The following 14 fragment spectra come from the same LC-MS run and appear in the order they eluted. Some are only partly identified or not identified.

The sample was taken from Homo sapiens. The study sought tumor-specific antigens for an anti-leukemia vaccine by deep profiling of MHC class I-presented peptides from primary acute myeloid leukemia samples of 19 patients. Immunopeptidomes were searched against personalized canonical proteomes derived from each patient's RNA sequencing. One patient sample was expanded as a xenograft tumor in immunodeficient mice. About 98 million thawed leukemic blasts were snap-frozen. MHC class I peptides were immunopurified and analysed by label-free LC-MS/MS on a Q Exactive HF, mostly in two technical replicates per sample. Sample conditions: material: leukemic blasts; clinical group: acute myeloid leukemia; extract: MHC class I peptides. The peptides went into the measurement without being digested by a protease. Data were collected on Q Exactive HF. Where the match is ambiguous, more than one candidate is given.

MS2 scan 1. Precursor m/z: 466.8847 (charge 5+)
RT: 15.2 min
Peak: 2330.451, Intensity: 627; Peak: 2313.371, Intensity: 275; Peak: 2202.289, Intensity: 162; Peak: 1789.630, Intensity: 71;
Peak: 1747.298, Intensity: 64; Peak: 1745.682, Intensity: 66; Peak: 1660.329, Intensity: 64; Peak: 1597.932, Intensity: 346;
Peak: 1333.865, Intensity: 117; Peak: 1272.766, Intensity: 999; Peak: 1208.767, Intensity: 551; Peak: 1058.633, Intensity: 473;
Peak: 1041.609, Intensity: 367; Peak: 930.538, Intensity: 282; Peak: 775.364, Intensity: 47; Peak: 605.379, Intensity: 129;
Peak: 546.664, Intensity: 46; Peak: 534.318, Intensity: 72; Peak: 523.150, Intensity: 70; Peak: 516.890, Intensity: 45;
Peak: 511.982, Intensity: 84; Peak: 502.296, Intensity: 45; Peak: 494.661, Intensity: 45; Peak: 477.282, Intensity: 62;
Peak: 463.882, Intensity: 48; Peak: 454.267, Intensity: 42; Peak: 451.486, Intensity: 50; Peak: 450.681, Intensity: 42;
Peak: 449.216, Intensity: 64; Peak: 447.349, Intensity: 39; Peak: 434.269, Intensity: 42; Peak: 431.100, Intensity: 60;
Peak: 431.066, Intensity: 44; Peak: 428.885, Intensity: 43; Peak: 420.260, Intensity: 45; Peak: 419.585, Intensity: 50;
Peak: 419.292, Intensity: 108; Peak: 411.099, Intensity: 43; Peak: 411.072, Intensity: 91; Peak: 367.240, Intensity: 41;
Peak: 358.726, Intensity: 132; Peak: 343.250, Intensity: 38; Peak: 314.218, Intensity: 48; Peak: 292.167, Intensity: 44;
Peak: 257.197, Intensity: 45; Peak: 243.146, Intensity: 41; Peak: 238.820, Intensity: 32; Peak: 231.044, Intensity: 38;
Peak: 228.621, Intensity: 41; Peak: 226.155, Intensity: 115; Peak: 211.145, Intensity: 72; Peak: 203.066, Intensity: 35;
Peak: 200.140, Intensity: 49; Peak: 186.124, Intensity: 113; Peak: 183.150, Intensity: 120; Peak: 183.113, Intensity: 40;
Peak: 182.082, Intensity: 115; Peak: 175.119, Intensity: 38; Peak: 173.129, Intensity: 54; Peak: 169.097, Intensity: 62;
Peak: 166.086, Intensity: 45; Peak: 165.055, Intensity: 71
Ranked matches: {"KGKKYKPLDLRPKKTRAM(ox)R": "very likely, 90%"}
Peak annotations:
m/z 169.097: b2-NH3
m/z 175.119: y1
m/z 183.150: PL-CO internal
m/z 186.124: b2
m/z 211.145: PL internal
m/z 226.155: KP internal
m/z 257.197: KK internal
m/z 292.167: KY internal
m/z 314.218: b3
m/z 358.726: b6-NH3^2
m/z 367.240: b6^2
m/z 420.260: KKY internal
m/z 454.267: KPLD internal
m/z 477.282: GKKY internal
m/z 502.296: y8^2
m/z 605.379: b5
m/z 1041.609: b9-NH3
m/z 1058.633: b9
m/z 1208.767: y10-CH4SO
m/z 1272.766: y10
m/z 1597.932: y13
m/z 2202.289: y18

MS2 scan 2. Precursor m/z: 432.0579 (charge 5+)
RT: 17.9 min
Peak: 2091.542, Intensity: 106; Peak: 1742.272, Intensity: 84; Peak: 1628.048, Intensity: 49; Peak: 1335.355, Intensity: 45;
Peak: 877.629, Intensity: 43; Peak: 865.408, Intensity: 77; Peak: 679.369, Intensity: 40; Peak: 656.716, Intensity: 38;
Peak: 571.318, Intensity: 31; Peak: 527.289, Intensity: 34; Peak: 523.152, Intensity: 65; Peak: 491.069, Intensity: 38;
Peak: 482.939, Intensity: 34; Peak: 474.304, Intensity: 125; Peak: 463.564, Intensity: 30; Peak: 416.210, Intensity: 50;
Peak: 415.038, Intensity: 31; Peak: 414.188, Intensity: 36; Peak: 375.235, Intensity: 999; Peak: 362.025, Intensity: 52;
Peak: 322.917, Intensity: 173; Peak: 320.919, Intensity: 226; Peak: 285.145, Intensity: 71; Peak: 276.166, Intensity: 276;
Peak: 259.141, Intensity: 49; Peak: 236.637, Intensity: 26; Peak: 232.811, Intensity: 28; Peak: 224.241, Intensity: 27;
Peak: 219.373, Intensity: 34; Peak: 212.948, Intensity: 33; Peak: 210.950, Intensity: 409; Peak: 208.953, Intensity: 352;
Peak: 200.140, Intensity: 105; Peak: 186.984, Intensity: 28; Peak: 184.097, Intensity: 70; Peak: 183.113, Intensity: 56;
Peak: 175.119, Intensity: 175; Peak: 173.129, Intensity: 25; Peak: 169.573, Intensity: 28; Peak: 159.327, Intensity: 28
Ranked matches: {"AKKGGEKKKGRSAINEVVTR": "very likely, 90%"}
Peak annotations:
m/z 175.119: y1
m/z 183.113: b2-NH3
m/z 200.140: b2
m/z 259.141: y2-NH3
m/z 276.166: y2
m/z 375.235: y3
m/z 474.304: y4
m/z 571.318: b6

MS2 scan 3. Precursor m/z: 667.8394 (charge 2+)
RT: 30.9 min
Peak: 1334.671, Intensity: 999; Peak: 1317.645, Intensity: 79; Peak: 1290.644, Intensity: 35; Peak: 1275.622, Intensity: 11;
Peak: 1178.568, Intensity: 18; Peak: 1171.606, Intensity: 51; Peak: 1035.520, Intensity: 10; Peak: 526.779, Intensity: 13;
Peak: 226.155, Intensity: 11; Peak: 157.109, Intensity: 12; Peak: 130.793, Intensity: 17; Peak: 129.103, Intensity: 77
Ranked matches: {"RSYVTTSTRTY": "toss-up, 60%", "anything else": "toss-up, 40%"}
Peak annotations:
m/z 526.779: b9^2
m/z 1035.520: b9-NH3
m/z 1178.568: y10
m/z 1334.671: precursor

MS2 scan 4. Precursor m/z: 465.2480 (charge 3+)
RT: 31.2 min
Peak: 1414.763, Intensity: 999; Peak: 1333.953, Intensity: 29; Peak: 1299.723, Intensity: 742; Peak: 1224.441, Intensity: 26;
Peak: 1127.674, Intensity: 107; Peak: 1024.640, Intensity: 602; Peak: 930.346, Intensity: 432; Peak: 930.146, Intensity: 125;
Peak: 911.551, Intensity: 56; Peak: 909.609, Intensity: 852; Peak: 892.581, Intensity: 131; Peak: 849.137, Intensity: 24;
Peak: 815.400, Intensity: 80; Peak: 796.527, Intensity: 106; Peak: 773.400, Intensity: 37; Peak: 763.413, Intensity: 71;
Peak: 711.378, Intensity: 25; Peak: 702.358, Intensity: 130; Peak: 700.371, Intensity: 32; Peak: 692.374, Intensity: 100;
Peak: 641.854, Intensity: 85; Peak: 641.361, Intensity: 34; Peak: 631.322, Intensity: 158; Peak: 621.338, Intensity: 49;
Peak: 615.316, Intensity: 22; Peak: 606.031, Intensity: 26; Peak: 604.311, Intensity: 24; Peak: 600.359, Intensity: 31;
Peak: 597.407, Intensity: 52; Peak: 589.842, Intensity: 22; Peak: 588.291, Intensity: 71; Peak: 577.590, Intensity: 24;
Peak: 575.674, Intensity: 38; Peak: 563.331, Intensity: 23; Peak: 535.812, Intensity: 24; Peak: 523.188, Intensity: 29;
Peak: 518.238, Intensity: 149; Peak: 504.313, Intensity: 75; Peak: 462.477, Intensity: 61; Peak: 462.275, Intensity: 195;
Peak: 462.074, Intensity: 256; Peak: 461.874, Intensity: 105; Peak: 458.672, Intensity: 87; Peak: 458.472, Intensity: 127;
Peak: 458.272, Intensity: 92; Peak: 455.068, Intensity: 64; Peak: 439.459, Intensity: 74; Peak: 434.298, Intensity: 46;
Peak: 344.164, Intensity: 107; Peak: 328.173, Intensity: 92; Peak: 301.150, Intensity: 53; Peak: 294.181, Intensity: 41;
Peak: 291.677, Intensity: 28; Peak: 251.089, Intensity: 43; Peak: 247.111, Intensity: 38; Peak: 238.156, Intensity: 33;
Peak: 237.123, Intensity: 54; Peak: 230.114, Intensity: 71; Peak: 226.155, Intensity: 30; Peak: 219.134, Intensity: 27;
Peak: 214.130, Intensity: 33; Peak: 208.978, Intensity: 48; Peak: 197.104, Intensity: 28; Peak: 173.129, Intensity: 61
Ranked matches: {"RTMELAAQSMKK": "very likely, 90%"}
Peak annotations:
m/z 518.238: b4
m/z 604.311: y5-NH3
m/z 621.338: y5
m/z 631.322: b5
m/z 692.374: y6
m/z 702.358: b6
m/z 763.413: y7
m/z 773.400: b7

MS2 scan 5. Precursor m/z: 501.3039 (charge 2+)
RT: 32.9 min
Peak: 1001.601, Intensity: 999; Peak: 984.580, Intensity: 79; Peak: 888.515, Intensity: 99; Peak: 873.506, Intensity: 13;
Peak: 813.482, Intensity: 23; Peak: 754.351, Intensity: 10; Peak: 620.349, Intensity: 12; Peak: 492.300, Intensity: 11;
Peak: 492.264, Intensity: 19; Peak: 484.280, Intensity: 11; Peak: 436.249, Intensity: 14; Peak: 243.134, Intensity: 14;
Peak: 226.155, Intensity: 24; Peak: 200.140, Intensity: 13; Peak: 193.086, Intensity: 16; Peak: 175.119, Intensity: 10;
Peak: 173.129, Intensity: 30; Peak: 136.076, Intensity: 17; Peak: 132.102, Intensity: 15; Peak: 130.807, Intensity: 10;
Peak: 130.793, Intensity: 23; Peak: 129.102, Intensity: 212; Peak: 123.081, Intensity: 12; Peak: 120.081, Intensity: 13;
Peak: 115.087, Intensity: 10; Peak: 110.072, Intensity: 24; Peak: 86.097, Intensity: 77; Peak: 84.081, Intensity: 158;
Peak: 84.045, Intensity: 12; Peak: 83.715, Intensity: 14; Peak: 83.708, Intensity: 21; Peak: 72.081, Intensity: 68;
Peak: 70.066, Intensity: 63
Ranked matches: {"KPRGFARGL": "very likely, 90%"}
Peak annotations:
m/z 70.066: imm P
m/z 84.081: imm K-NH3
m/z 86.097: imm L/I
m/z 120.081: imm F
m/z 132.102: y1
m/z 226.155: b2
m/z 492.300: precursor-H2O^2
m/z 620.349: y6
m/z 813.482: b7
m/z 873.506: y8
m/z 1001.601: precursor

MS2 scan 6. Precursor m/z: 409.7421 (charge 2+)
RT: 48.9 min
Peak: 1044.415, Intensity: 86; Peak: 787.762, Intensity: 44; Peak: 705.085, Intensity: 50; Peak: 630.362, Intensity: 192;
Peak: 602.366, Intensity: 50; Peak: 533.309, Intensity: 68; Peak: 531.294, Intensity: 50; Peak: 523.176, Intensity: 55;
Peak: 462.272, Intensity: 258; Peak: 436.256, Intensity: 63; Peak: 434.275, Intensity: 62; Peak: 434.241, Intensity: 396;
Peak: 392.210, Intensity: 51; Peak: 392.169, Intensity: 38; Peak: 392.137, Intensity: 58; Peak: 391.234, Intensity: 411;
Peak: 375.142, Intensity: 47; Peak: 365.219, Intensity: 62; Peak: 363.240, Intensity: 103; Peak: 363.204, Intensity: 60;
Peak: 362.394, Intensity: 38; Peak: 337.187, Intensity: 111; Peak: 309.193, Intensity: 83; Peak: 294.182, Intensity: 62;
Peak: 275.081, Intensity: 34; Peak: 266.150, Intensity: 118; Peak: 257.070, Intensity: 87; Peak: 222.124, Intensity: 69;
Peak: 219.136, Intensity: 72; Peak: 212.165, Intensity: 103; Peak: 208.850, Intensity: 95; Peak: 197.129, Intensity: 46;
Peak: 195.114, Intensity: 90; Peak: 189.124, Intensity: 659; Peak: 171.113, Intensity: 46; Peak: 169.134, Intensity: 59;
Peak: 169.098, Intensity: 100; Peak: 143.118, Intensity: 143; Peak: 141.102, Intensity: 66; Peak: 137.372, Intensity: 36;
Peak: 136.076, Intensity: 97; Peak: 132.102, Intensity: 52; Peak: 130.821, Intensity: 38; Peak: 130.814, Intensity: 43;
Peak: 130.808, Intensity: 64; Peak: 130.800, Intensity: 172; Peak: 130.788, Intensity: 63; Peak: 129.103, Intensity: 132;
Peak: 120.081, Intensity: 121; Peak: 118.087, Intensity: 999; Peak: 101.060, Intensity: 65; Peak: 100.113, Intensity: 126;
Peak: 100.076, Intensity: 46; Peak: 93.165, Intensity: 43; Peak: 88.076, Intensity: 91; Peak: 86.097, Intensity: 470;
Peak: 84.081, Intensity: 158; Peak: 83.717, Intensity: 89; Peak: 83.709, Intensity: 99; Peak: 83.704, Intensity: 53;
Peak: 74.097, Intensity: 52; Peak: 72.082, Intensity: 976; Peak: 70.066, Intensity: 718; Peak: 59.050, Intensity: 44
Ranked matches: {"PPAPAVPGL": "likely, 70%", "PGPIPAPGL": "long shot, 20%"}
Peak annotations, taking the likeliest candidate:
m/z 70.066: imm P
m/z 72.082: imm V
m/z 86.097: imm L/I
m/z 132.102: y1
m/z 141.102: PA-CO internal
m/z 169.098: PA internal
m/z 169.134: VP-CO internal
m/z 171.113: y2-H2O
m/z 189.124: y2
m/z 195.114: b2
m/z 197.129: VP internal
m/z 266.150: b3
m/z 337.187: PAPA internal
m/z 363.204: b4
m/z 365.219: PAVP internal
m/z 434.241: b5
m/z 436.256: PAPAV internal
m/z 533.309: b6
m/z 602.366: a7
m/z 630.362: b7

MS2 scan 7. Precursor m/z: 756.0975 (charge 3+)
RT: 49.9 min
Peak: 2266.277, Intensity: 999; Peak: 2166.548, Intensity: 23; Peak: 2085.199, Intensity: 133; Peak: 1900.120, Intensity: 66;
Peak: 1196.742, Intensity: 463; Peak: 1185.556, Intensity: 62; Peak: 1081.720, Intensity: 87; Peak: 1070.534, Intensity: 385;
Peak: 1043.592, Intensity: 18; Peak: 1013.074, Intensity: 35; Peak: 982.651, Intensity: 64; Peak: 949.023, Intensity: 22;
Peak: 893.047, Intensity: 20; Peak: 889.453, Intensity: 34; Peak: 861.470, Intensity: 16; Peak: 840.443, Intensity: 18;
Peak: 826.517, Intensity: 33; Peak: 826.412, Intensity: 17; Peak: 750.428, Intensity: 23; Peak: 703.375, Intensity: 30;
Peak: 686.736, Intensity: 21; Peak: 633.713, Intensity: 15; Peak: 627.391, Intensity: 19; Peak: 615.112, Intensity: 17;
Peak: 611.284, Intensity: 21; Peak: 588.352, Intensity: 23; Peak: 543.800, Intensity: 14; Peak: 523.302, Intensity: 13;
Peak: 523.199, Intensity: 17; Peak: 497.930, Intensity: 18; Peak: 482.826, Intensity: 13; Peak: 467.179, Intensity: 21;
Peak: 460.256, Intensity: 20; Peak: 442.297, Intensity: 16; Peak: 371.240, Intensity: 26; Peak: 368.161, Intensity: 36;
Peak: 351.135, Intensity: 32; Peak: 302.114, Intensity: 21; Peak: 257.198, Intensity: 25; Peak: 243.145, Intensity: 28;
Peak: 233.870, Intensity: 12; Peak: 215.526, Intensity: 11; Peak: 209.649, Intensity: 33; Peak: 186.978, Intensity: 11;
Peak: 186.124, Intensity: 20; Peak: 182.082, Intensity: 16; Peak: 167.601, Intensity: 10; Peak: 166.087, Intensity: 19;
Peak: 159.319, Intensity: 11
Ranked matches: {"GGKKGAKKKVVDPFSKKDWY": "near certain, 99%"}
Peak annotations:
m/z 182.082: y1
m/z 186.124: b4^2
m/z 243.145: b3
m/z 257.198: KK internal
m/z 302.114: DW internal
m/z 368.161: y2
m/z 371.240: b4
m/z 442.297: b9^2
m/z 460.256: PFSK internal
m/z 482.826: b10-H2O^2
m/z 588.352: PFSKK internal
m/z 611.284: y4
m/z 627.391: b7
m/z 703.375: PFSKKD internal
m/z 750.428: precursor-NH3^3
m/z 826.412: y6
m/z 982.651: b10
m/z 1070.534: y8
m/z 1081.720: b11
m/z 1185.556: y9
m/z 1196.742: b12
m/z 2085.199: b19
m/z 2266.277: precursor

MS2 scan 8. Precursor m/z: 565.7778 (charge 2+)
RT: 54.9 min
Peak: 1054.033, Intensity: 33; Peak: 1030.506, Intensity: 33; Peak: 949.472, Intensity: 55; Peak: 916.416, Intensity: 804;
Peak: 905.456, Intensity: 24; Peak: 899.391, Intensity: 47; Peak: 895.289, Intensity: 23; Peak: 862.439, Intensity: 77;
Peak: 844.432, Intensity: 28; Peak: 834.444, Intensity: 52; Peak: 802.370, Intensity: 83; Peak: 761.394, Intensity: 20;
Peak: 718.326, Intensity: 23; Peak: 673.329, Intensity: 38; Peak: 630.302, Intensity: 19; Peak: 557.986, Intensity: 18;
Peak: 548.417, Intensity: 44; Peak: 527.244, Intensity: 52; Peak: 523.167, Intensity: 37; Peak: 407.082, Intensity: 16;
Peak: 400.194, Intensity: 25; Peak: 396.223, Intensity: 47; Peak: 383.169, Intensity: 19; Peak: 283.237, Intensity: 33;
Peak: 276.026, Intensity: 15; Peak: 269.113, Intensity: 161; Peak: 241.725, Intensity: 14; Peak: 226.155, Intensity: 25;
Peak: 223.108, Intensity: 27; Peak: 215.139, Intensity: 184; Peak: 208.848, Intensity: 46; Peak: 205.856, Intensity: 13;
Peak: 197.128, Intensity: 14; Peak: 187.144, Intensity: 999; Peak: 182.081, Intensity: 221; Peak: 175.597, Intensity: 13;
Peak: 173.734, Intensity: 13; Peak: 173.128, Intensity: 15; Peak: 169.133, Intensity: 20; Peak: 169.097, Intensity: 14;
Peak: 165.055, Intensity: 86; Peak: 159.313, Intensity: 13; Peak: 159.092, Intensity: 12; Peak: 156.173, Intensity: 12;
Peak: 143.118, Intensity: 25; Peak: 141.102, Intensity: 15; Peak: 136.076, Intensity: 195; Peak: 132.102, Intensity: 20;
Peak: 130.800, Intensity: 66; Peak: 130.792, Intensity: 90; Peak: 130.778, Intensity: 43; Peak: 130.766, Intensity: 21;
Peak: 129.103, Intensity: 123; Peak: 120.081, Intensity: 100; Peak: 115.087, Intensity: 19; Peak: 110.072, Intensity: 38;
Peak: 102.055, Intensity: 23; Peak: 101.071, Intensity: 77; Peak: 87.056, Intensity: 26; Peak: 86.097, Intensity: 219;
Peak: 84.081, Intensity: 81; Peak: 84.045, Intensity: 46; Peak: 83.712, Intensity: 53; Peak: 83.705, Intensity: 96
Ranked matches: {"TLNERFTSY": "near certain, 99%"}
Peak annotations:
m/z 84.045: imm E-H2O
m/z 86.097: imm L/I
m/z 87.056: imm N
m/z 102.055: imm E
m/z 120.081: imm F
m/z 136.076: imm Y
m/z 182.081: y1
m/z 187.144: a2
m/z 197.128: b2-H2O
m/z 215.139: b2
m/z 269.113: y2
m/z 400.194: NER internal
m/z 673.329: y5
m/z 761.394: b6
m/z 802.370: y6
m/z 834.444: a7
m/z 844.432: b7-H2O
m/z 862.439: b7
m/z 899.391: y7-NH3
m/z 916.416: y7
m/z 949.472: b8

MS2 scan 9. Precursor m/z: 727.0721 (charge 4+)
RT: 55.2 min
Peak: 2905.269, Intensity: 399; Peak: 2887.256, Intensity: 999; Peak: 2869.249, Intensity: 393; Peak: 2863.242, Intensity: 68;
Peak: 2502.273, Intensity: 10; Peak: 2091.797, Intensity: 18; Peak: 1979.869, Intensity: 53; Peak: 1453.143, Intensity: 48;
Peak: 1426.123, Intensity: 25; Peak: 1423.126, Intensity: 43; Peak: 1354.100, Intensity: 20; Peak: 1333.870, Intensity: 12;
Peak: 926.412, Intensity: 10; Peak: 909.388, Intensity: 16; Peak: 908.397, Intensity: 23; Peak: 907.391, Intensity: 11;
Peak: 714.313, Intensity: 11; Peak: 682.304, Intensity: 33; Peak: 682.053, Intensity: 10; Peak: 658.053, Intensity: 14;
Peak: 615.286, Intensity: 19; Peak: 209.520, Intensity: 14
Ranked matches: {"YDRYRGDYDRFYGRDYEYNRY": "toss-up, 60%", "anything else": "toss-up, 40%"}
Peak annotations:
m/z 615.286: y4
m/z 907.391: y6
m/z 908.397: b7-H2O
m/z 909.388: b7-NH3
m/z 926.412: b7
m/z 1354.100: b20-NH3^2
m/z 1453.143: precursor^2
m/z 1979.869: y14
m/z 2905.269: precursor

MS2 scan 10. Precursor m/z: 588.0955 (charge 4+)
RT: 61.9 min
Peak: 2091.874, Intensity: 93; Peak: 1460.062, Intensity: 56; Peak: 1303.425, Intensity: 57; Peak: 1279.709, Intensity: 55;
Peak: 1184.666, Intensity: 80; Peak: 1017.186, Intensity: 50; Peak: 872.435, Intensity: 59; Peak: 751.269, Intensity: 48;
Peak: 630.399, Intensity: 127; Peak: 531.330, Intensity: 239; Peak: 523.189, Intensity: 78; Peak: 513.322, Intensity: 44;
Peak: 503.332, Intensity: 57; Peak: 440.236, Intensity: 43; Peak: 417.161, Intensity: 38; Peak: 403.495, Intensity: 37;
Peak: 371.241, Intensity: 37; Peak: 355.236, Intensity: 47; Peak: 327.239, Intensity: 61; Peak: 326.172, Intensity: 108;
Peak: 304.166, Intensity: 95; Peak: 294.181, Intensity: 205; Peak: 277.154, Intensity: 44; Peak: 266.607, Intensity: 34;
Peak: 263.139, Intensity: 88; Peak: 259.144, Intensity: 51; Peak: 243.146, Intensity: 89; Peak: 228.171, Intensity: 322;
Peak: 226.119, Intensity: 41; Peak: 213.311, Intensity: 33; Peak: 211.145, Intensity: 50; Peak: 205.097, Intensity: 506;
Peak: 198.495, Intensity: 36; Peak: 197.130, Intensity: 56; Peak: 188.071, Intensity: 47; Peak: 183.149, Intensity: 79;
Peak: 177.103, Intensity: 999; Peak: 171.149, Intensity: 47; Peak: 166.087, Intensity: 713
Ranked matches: {"GFVKVVKNKAYFKRYQVKF": "very likely, 90%"}
Peak annotations:
m/z 166.087: y1
m/z 177.103: a2
m/z 197.130: y3^2
m/z 205.097: b2
m/z 228.171: VK internal
m/z 243.146: KN internal
m/z 277.154: y2-NH3
m/z 294.181: y2
m/z 304.166: b3
m/z 327.239: VKV internal
m/z 371.241: b7-NH3^2
m/z 503.332: a5
m/z 513.322: b5-H2O
m/z 531.330: b5
m/z 630.399: b6

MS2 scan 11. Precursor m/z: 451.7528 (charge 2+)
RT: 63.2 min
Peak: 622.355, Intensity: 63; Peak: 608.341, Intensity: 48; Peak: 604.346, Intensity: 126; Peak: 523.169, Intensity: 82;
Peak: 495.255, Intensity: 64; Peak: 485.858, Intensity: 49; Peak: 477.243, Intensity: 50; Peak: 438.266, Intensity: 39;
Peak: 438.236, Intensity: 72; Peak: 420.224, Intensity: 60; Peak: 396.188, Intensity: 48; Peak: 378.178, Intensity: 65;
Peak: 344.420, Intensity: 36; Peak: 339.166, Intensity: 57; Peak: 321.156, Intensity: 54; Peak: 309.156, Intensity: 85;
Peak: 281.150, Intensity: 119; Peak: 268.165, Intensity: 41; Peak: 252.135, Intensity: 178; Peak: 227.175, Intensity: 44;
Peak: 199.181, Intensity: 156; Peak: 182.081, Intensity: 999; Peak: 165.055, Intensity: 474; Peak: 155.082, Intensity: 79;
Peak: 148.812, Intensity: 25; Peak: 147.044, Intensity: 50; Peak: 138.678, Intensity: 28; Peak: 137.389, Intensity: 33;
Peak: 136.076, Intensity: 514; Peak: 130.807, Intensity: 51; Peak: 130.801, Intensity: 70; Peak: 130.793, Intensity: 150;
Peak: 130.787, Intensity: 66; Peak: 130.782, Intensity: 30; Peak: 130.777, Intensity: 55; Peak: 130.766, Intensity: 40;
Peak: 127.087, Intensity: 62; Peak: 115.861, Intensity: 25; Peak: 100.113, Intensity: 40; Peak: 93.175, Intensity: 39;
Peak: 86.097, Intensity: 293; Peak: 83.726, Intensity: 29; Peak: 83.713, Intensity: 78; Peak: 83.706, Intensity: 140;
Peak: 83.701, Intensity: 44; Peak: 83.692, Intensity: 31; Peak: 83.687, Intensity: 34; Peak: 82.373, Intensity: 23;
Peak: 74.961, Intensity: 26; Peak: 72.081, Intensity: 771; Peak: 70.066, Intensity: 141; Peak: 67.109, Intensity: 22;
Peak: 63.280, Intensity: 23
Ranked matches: {"GPILGSPVY": "likely, 70%", "anything else": "long shot, 30%"}
Peak annotations:
m/z 70.066: imm P
m/z 72.081: imm V
m/z 86.097: imm L/I
m/z 127.087: a2
m/z 136.076: imm Y
m/z 155.082: b2
m/z 182.081: y1
m/z 199.181: IL-CO internal
m/z 227.175: IL internal
m/z 268.165: b3
m/z 281.150: y2
m/z 438.266: b5
m/z 604.346: b7-H2O
m/z 622.355: b7

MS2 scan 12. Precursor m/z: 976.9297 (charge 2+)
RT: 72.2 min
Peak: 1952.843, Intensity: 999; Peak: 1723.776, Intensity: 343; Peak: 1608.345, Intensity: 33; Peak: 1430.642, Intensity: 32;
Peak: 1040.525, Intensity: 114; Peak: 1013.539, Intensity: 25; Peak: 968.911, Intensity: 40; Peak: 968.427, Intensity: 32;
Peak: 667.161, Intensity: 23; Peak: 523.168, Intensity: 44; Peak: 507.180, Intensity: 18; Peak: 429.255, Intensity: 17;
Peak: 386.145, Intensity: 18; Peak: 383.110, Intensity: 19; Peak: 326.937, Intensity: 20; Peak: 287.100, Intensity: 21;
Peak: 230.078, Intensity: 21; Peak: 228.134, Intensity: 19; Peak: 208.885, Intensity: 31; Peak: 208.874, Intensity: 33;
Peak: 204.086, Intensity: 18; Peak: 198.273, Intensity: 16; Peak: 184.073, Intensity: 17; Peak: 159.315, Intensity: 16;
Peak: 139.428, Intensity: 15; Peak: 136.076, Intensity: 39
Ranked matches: {"NDGYGFGSDRFGRDLNY": "very likely, 90%"}
Peak annotations:
m/z 136.076: imm Y
m/z 230.078: b2
m/z 287.100: b3
m/z 507.180: b5
m/z 968.427: precursor-NH3^2
m/z 1040.525: y8
m/z 1723.776: y15
m/z 1952.843: precursor

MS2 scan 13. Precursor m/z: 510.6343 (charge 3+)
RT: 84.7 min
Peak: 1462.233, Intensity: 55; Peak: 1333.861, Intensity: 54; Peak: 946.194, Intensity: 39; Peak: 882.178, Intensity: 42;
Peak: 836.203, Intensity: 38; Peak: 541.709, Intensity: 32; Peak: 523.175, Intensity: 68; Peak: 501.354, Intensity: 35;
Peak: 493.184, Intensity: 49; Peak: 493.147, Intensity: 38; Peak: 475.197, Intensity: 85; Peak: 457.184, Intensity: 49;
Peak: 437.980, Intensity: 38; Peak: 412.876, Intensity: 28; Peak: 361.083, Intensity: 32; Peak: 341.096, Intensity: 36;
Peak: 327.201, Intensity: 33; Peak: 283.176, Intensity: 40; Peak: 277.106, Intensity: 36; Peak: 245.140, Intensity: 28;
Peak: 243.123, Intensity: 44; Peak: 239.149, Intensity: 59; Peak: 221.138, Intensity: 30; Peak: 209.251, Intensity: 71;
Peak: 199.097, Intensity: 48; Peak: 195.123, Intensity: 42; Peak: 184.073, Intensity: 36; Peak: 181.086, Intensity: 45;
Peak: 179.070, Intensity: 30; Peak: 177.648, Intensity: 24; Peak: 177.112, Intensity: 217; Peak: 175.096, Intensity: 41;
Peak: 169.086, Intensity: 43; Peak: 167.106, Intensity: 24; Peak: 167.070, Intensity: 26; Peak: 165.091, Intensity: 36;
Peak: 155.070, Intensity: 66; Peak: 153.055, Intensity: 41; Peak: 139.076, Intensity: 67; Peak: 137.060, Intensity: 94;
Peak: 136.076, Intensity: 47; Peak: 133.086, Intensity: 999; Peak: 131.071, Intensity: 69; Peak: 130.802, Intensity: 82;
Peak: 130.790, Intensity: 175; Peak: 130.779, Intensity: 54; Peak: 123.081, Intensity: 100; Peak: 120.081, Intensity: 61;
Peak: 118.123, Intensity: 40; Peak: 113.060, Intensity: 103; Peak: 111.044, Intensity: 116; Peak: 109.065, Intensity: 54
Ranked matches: no peptide assigned

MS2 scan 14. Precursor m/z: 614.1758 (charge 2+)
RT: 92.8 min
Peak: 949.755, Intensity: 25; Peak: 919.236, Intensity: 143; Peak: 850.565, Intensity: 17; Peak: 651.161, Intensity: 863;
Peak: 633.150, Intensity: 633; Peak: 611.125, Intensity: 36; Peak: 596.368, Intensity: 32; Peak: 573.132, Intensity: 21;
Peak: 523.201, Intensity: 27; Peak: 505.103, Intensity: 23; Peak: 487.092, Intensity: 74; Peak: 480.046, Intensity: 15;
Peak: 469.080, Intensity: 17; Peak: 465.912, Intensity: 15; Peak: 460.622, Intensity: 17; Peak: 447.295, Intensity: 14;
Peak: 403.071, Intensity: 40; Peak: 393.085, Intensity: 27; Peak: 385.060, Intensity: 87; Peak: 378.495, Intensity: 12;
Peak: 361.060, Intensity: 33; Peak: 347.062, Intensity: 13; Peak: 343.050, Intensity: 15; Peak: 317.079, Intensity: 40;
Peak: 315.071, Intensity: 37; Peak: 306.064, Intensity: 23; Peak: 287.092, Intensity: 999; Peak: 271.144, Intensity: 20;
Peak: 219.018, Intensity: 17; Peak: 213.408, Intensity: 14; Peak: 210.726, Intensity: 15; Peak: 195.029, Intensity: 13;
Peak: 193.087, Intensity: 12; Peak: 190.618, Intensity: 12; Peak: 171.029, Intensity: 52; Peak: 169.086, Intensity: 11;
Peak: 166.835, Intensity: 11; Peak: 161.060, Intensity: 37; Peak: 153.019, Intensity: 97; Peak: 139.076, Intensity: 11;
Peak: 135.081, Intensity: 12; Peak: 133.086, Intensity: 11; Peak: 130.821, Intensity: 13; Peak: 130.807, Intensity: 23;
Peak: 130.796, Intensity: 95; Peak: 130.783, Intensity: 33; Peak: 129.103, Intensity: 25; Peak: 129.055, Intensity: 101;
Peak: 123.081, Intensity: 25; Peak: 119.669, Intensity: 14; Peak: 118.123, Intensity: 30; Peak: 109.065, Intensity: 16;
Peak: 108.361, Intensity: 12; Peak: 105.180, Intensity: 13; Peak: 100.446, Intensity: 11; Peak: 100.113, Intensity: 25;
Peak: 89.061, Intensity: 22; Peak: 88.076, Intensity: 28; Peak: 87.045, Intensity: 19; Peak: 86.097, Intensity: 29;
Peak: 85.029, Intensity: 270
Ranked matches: not identified